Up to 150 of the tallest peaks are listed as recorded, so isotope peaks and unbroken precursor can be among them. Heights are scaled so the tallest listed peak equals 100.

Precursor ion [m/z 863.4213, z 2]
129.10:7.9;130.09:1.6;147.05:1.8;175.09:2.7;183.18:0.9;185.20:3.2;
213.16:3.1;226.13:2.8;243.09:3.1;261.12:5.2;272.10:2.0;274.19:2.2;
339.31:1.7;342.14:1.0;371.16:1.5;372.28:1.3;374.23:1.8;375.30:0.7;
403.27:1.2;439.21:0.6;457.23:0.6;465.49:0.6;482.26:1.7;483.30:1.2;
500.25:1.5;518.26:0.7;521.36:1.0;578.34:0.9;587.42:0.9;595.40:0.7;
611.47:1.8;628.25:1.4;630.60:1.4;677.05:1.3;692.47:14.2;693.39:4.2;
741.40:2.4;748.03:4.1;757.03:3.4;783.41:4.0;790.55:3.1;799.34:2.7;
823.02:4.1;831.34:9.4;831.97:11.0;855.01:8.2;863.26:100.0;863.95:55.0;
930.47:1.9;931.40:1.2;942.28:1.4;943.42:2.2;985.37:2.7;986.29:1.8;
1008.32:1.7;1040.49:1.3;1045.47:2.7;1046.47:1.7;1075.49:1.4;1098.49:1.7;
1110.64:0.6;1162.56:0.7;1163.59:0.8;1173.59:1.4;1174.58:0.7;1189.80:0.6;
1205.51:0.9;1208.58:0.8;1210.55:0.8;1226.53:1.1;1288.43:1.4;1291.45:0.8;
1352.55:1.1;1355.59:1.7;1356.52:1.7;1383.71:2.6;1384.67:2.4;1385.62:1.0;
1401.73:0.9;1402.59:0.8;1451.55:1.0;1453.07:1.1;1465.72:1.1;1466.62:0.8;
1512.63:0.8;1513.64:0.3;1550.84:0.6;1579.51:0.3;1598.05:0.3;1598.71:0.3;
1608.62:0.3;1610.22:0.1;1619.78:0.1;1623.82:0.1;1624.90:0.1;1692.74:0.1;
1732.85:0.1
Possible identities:
1. KNKEQLSDMMM(+15.99)INK: 90%
2. KNKEQLSDM(+15.99)MMINK: 5%
Too few site-determining ions to place the modification firmly.
PTMs: oxidation on M11
Formula: C70H124N20O24S3
Intensity explained: 16%
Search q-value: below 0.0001
Protein match: Ras GTPase-activating-like protein IQGAP1 (IQGAP1, P46940)
Protein positions: 940-953
Organism: Homo sapiens
Stretches of unproven order: S7-D8
Labelled peaks, taking the likeliest candidate: y(1)-18 129.10; y(1) 147.05; b(2)-17 226.13; b(2) 243.09; y(2) 261.12; b(3) 371.16; y(3) 374.23; b(4)-18 482.26; b(4) 500.25; y(4) 521.36; b(5) 628.25; b(6) 741.40; y(6) 783.41; y(13)(2+) 799.34; b(8) 943.42; y(8) 985.37; y(8) isotope 986.29; y(9) 1098.49; b(10) 1205.51; y(10)-18 1208.58; y(10) 1226.53; b(11) 1352.55; y(11) 1355.59; y(11) isotope 1356.52

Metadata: The sample comes from Homo sapiens. Sample conditions: strain: HEK; material: cell lysate; extract: GFP-Trap immunoprecipitation, on-bead trypsin/LysC digest; time: 2 days after transfection. Peptides were generated by digestion with trypsin. Note that the data were acquired on Orbitrap Fusion with HCD fragmentation. Fragment tolerance: 0.5 m/z.